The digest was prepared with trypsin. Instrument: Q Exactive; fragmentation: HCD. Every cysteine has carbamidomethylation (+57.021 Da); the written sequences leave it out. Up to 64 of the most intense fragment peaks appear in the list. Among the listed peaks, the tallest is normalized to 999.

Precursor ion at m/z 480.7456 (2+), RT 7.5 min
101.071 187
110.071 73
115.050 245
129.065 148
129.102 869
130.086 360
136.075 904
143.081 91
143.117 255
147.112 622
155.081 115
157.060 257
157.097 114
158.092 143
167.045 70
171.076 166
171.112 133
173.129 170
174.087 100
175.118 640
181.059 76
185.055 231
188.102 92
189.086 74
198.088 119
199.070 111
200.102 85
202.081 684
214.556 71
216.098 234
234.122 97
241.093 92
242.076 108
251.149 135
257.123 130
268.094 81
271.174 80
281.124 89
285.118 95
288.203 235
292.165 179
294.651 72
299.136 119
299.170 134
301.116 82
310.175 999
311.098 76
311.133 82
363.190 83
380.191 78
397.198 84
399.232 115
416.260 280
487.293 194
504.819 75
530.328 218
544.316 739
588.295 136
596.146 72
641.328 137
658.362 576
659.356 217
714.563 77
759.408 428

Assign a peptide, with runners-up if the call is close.
#1 SNTNGAQIR [99%]

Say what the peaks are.
ion	m/z
imm. Q	101.07
y1-NH3	158.09
a2	174.09
y1	175.12
b2-NH3	185.06
b2	202.08
int GAQ	257.12
y2-NH3	271.17
b3-H2O	285.12
y2	288.20
y3-NH3	399.23
y3	416.26
y4	487.29
y5	544.32
y6-NH3	641.33
y6	658.36
y7	759.41

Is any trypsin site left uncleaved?
None were missed.

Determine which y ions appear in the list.
y1, y2, y3, y4, y5, y6 and y7.

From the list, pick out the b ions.
b2.

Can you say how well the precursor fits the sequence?
Theory gives m/z 480.7465; the error is then -1.9 ppm.